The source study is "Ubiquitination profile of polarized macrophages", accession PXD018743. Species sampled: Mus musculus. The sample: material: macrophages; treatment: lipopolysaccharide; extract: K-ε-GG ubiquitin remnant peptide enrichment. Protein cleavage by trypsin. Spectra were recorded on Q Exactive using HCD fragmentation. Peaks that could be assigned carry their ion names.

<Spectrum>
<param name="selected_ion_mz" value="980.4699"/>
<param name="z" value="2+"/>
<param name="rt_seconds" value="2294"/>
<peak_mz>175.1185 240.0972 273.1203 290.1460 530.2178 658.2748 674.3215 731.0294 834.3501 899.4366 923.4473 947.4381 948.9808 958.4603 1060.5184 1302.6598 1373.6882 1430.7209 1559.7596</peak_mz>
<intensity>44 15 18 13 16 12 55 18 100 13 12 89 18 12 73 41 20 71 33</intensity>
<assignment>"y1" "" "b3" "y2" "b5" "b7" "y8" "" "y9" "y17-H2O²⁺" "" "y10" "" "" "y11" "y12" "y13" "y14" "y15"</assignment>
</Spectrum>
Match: SGQQEGAK[+114.0429]LLC[+57.0215]GGGAAADR
Match probability: 0.99
Molecular formula: C77H130N28O30S; Theoretical neutral mass: 1958.9228 Da; Cleavages seen: 11 of 18; Species: Mus musculus; Observed mass: 1958.925 Da; Stretches of unproven order: S1-Q3, G12-A17